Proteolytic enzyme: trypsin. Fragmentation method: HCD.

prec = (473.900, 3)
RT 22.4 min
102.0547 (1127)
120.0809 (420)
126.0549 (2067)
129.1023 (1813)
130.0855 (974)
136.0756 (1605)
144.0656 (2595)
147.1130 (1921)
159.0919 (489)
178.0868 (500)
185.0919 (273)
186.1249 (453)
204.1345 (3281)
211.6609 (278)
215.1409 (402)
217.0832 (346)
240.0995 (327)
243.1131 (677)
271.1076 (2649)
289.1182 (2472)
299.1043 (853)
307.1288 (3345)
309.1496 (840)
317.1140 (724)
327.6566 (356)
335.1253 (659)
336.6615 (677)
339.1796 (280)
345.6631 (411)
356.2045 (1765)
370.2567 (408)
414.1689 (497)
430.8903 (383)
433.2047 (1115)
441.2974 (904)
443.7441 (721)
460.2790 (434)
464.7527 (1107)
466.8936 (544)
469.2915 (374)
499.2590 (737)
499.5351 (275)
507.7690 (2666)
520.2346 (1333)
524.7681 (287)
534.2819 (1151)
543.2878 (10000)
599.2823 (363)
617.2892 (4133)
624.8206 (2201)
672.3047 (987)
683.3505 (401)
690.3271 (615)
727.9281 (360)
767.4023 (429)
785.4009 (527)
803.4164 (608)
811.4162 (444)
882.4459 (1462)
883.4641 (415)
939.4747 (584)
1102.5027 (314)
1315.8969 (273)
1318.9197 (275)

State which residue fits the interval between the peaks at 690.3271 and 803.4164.
The residue mass of leucine or isoleucine (L/I) is 113.0841, which matches the gap of 113.0893.

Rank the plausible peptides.
(+42.01)-EYAQRIPSGGDGK (confident)

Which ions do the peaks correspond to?
y_1 (147.1130); y_2 (204.1345); y_5 (433.2047); y_6 (520.2346); y_7 (617.2892); y_7^2 (309.1496); y_9^2 (443.7441); y_10^2 (507.7690); y_11^2 (543.2878); y_12^2 (624.8206); b_2 (335.1253); b_5 (690.3271); b_5^2 (345.6631); b_6 (803.4164); y_1-18 (129.1023); y_1-17 (130.0855); y_2-18 (186.1249); y_7-18 (599.2823); y_10-17^2 (499.2590); y_11-18^2 (534.2819); b_2-18 (317.1140); b_5-18 (672.3047); b_5-18^2 (336.6615); b_6-18 (785.4009); b_7-18 (882.4459); a_1 (144.0656); a_2 (307.1288); internal PS (185.0919); internal AQR (356.2045); internal AQRI (469.2915); imm(E) (102.0547); imm(Y) (136.0756)

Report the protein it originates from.
Integrin alpha-1 (ITGA1, P56199), residues 616 to 628.

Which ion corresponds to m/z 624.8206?
Peak m/z 624.8206 -> y_12^2: the last 12 residues (YAQRIPSGGDGK), charge 2+.

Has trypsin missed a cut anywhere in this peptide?
The peptide has 1, after R5.